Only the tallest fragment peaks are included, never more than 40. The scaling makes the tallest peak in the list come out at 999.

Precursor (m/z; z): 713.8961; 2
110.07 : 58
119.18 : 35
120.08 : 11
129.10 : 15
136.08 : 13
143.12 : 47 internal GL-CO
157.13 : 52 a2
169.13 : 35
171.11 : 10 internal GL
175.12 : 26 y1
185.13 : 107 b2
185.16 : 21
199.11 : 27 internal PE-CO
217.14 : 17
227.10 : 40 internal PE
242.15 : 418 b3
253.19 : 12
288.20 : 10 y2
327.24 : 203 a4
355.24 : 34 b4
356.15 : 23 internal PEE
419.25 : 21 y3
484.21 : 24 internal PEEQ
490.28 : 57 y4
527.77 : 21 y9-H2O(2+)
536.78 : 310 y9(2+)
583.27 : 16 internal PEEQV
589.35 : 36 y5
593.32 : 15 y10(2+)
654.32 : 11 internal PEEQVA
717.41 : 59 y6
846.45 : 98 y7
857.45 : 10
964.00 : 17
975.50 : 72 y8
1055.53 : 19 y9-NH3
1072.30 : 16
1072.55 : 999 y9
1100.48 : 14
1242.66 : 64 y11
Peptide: LAGLPEEQVAMLR (confident)
Formula: C62H107N17O19S; Monoisotopic mass: 1425.7650 Da; Precursor mass error: +8.9 ppm; Bond coverage: 11 of 12; From protein: Response regulator (DVU_0722, Q72E57); Residues: 357-369; Taxon: Nitratidesulfovibrio vulgaris; Observed mass: 1425.778 Da; Residues whose order the peaks leave open: L1-A2

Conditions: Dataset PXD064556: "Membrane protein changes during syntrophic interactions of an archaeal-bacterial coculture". Organisms in this study: Nitratidesulfovibrio vulgaris str. Hildenborough and Methanococcus maripaludis S2. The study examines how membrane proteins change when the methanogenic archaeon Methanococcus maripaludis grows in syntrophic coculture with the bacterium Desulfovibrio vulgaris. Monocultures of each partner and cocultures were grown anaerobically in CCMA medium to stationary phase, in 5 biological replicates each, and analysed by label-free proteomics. Sample details: material: whole cells; medium: CCMA medium, anaerobic, 37 °C; time: stationary phase. The sample was digested using trypsin. Spectra were recorded on Orbitrap Exploris 480 using HCD fragmentation.